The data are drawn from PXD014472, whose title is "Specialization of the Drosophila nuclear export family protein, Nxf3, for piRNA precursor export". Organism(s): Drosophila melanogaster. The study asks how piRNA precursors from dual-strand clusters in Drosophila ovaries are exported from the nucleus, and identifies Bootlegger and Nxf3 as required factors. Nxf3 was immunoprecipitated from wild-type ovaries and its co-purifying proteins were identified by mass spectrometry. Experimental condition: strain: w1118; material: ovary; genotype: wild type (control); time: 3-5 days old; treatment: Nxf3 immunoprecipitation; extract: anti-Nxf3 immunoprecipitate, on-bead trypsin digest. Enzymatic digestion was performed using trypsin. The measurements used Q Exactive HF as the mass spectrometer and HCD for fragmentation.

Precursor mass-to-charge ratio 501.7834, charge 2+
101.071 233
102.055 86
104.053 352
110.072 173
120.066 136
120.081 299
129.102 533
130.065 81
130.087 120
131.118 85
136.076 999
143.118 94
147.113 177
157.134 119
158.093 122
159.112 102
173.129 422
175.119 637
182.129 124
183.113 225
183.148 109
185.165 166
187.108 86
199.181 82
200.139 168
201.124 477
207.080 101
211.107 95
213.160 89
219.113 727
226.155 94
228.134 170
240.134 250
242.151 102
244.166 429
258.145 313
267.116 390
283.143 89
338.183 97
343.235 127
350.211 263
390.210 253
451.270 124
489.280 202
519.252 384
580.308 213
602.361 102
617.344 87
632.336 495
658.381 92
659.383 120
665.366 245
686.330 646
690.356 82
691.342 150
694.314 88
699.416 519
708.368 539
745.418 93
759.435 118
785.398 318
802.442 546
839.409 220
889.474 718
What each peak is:
175.119: y1
390.210: y4
519.252: y5
632.336: y6
745.418: y7
802.442: y8
889.474: y9
201.124: b2
258.145: b3
158.093: y1-17
183.113: b2-18
240.134: b3-18
173.129: a2
102.055: imm(E)
Candidate: ISGLLESGAR (near certain, 99%)
Calculated monoisotopic mass: 1001.5506 Da
Share of listed intensity explained: 32%
Cleavages seen: 7 of 9
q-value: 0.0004
Protein's organism: Drosophila melanogaster
Precursor neutral mass: 1001.552 Da
Probably co-isolated: YMQELYR (2+), giving y2 338.183, y3 451.270, y4 580.308, y5 708.368, y6 839.409